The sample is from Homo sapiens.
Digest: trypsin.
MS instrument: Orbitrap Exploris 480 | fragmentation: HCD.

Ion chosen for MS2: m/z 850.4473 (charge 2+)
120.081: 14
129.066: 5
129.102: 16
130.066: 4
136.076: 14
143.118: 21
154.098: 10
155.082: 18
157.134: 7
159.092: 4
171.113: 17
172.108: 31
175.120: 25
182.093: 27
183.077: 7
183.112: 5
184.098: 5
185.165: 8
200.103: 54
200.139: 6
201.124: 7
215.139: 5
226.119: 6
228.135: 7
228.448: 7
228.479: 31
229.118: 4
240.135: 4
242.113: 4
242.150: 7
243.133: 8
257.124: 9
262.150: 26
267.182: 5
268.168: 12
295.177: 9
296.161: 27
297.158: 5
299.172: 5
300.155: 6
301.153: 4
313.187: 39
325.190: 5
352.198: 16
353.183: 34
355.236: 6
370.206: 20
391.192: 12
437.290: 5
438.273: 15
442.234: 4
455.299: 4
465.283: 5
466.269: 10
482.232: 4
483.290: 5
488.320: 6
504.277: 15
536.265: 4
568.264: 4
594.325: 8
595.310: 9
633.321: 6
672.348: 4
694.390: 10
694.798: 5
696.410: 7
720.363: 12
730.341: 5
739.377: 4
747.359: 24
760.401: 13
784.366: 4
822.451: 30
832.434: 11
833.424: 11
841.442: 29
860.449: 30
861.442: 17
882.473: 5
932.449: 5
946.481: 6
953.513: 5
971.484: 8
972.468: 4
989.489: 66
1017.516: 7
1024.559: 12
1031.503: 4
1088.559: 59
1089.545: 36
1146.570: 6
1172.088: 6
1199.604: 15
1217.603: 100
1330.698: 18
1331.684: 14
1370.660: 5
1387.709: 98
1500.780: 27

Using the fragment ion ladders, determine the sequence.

Precursor (2+) at m/z 850.4473: neutral mass 1698.880 Da.

y-ion ladder, read starting at the C-terminus, from H2O plus a proton (19.018):
y1 175.120: +156.102 = R
y2 262.150: +87.030 = S
y3 391.192: +129.042 = E
y4 504.277: +113.085 = L/I
y5 633.321: +129.044 = E
y6 747.359: +114.038 = N
y7 860.449: +113.090 = L/I
y8 989.489: +129.040 = E
y9 1088.559: +99.070 = V
y10 1217.603: +129.044 = E
y11 1330.698: +113.095 = L/I
y12 1387.709: +57.011 = G
y13 1500.780: +113.071 = L/I
Step from the last y ion to MH+: 199.11 = maybe A + Q; order not shown

The b ladder begins at 1.007 (a proton) and is read from the N-terminus:
b2 200.103: +199.096 = maybe A + Q; order not shown
b3 313.187: +113.084 = L/I
b4 370.206: +57.019 = G
b5 483.290: +113.084 = L/I

The steps fix (199.096 Da)LGLEVELNELESR, where a mass stands for residues that they leave open. L stands for leucine or isoleucine, which have the same mass.

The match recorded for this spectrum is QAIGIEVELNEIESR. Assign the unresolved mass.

- QA: calculated 199.096, observed 199.096
Calculated mass 1698.879 Da; observed 1698.880 Da.

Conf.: near certain
Ions assigned:
ion	m/z
int. IG-CO	143.118
int. IG	171.113
a2	172.108
y1	175.120
b2-H2O	182.093
b2-NH3	183.077
b2	200.103
int. LN-CO	200.139
int. EV-CO	201.124
int. IE-CO	215.139
int. LN	228.135
int. EV	229.118
int. AIG	242.150
int. IE	243.133
y2	262.150
b3-H2O	295.177
b3-NH3	296.161
int. GIE	300.155
b3	313.187
b4-H2O	352.198
b4-NH3	353.183
int. AIGI	355.236
b4	370.206
y3	391.192
a5	455.299
b5-H2O	465.283
b5-NH3	466.269
b5	483.290
y4	504.277
y9-NH3++	536.265
b6-H2O	594.325
b6-NH3	595.310
y5	633.321
y6-NH3	730.341
y6	747.359
prec-H2O++	841.442
y7	860.449
y8-H2O	971.484
y8-NH3	972.468
y8	989.489
y9	1088.559
y10-H2O	1199.604
y10	1217.603
y11	1330.698
y12	1387.709
y13	1500.780